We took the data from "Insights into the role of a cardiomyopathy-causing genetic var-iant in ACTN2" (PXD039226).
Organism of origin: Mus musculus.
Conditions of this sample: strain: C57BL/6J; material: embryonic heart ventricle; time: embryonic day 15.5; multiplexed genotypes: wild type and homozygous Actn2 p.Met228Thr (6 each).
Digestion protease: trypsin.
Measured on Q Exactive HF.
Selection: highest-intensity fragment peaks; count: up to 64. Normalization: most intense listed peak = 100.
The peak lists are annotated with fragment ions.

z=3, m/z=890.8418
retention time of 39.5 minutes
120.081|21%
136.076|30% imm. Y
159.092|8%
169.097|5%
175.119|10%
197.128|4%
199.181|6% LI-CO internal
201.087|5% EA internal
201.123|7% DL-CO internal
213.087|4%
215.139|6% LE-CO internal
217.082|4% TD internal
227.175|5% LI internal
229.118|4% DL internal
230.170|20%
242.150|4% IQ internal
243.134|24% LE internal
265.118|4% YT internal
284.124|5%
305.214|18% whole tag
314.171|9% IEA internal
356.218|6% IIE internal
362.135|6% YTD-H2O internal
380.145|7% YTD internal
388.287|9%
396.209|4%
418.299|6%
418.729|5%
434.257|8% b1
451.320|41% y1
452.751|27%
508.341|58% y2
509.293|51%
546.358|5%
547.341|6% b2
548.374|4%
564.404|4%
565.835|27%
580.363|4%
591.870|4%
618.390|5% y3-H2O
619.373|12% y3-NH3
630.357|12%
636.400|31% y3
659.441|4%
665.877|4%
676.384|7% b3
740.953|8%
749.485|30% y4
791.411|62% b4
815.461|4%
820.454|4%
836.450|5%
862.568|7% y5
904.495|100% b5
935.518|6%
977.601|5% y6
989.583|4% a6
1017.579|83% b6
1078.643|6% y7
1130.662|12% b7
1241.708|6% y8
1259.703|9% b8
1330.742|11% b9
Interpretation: [TMTpro]-ELEDLIIEAVYTDIIQGK[TMTpro], 99%
Molecular formula: C109[13C]14H202N22[15N]4O38
Explained intensity: 70%
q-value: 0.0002
Source protein: COP9 signalosome complex subunit 7b (Cops7b, Q8BV13)
Observed mass: 2669.504 Da